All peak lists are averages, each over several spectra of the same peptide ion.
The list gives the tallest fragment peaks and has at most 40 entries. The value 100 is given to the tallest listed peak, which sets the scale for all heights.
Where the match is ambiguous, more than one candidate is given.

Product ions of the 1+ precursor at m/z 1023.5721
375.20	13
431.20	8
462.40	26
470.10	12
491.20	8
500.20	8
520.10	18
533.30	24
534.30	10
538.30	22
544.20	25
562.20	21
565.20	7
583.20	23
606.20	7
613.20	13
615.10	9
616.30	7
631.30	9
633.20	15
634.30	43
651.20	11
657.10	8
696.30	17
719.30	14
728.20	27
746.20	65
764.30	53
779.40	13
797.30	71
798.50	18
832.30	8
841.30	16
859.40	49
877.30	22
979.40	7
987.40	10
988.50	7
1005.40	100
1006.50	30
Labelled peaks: 375.20 = y3 +DLK; 462.40 = y4 +S; 533.30 = y5 +A; 634.30 = y6 +T; 797.30 = y7 +Y; 491.20 = b4; 562.20 = b5 +A; 764.30 = b7 +SD; 877.30 = b8 +L; 779.40 = y7-H2O; 544.20 = b5-H2O; 631.30 = b6-H2O; 746.20 = b7-H2O; 859.40 = b8-H2O; 1005.40 = parent-H2O
Ranked matches:
1. LIYTASDLK - high, 99%
Mods: none | Chemical formula: C47H78N10O15 | Theoretical neutral mass: 1022.5648 Da | Matched intensity: 62% | Bond coverage: 7 of 8 | Protein: 3-hydroxydecanoyl-[acyl-carrier-protein] dehydratase (fabA, P0A6Q3) | Organism: Escherichia coli | Stretches of unproven order: none

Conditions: Sample origin: Escherichia coli. Peptide fragmentation: CID. Expect fragment mass errors of up to 0.5 m/z.